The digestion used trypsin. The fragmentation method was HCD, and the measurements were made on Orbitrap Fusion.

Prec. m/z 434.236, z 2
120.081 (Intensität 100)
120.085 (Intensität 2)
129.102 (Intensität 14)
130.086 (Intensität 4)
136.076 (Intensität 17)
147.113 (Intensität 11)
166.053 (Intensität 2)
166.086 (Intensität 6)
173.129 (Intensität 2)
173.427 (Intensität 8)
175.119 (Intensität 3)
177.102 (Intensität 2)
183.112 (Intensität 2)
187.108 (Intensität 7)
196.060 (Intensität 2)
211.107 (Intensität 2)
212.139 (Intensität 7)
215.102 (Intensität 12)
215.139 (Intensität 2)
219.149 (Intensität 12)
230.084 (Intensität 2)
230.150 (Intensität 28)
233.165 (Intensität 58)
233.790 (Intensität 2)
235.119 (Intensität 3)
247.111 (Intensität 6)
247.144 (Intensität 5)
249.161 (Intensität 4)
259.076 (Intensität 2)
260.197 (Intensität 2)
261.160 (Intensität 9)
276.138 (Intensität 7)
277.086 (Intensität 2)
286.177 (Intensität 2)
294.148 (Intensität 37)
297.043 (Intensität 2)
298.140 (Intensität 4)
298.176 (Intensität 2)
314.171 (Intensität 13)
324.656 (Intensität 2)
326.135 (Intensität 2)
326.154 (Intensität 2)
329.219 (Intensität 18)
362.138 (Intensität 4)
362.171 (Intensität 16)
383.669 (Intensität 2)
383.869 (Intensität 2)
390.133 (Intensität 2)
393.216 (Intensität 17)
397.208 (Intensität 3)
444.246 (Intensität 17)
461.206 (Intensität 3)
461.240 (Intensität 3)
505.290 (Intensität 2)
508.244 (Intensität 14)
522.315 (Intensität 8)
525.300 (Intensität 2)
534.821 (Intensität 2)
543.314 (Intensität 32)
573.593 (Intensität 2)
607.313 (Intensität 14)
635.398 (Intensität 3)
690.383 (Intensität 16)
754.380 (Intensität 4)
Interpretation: LFVDVM(ox)K (confident)
Explained intensity: 81%; Bonds covered: 6 of 6; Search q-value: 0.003; Precursor neutral mass: 866.457 Da; Order taken from the database: none
Peaks accounted for: 120.081 Imm-F, 129.102 y1-H2O, 130.086 y1-NH3, 147.113 y1, 187.108 internal VD-CO, 215.102 internal VD, 219.149 internal FV-CO, 230.150 y2-CH4SO, 233.165 a2, 247.111 internal VM(ox), 247.144 internal FV, 261.160 b2, 276.138 y2-H2O, 294.148 y2, 314.171 internal VDV, 329.219 y3-CH4SO, 362.138 internal DVM(ox), 362.171 internal FVD, 393.216 y3, 444.246 y4-CH4SO, 461.206 internal VDVM(ox), 461.240 internal FVDV, 508.244 y4, 543.314 y5-CH4SO, 607.313 y5, 690.383 y6-CH4SO, 754.380 y6